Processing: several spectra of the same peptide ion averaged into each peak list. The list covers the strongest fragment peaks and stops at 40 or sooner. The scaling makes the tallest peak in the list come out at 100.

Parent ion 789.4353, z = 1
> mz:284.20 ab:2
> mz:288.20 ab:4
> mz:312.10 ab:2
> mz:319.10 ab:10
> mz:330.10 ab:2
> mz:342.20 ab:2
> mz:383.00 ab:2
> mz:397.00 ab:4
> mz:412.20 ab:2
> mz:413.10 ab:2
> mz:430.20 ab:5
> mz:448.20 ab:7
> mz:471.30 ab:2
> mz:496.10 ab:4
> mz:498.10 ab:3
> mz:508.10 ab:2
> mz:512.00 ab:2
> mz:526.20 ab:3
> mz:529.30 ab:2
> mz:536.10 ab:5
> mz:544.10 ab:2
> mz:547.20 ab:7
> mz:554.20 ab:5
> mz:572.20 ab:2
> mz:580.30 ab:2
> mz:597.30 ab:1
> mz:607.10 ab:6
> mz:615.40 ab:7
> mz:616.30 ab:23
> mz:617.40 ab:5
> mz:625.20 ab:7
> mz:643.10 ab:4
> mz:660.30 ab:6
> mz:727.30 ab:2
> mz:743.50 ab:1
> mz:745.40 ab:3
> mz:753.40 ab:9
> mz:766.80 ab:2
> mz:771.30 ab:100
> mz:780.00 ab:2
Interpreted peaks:
ion	m/z
y3 +TAK	319.10
y4 +E	448.20
y5 +V	547.20
y6 +I	660.30
b5-H2O	554.20
b6-H2O	625.20
p-H2O	771.30
Top hit: EIVETAK (confidence 99%)
Modifications: none | Theoretical neutral mass: 788.4280 Da | Matched intensity: 55% | Backbone bonds with an ion: 4 of 6 | Protein: Small ribosomal subunit protein uS10 (rpsJ, P0A7R5) | Position in protein: 24-30 | Residues whose order the peaks leave open: T5-K7

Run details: The sample analysed here came from Escherichia coli. The method of fragmentation was CID. Expect fragment mass errors of up to 0.5 m/z.